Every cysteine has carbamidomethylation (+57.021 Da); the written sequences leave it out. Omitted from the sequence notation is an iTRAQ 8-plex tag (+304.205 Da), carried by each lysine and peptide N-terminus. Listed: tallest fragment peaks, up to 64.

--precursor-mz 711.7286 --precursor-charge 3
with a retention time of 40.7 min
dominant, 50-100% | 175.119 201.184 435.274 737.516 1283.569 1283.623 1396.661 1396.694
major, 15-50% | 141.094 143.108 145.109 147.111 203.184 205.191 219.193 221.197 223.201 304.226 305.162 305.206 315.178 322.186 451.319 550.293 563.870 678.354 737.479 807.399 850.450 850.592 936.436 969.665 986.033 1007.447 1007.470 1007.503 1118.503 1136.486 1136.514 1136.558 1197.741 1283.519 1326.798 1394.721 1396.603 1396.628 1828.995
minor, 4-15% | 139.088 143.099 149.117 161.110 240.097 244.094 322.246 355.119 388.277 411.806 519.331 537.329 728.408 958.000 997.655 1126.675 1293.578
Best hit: KLFEAEEQDLFR, probability 0.99
Modifications: only the fixed ones
Formula: C83[13C]14H153N23[15N]2O28
Theoretical neutral mass: 2132.1727 Da
Error: -4.1 ppm
Backbone bonds with an ion: 11 of 11
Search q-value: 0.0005
Source protein: EH domain containing 3 (EHD3, A0ABI7WSP7)
Position in protein: 269-280
Organism: Felis catus
Observed mass: 2132.164 Da
Order not fixed by the main ion series: none
Peak identities: 175.12 [y_1]; 305.16 [y_2-NH3]; 322.19 [y_2]; 435.27 [y_3]; 550.29 [y_4]; 678.35 [y_5]; 728.41 [b_7 2+]; 737.52 [b_1]; 807.40 [y_6]; 850.59 [b_2]; 936.44 [y_7]; 969.67 [a_3]; 997.66 [b_3]; 1007.47 [y_8]; 1118.50 [y_9-H2O]; 1136.51 [y_9]; 1197.74 [b_5]; 1283.57 [y_10]; 1326.80 [b_6]; 1396.66 [y_11]

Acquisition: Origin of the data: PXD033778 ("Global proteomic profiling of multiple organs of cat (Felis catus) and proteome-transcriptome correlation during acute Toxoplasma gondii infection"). Organism(s): Felis catus. The sample: time: 7 days post-infection. Cleavage enzyme: trypsin. The spectra were recorded on TripleTOF 5600.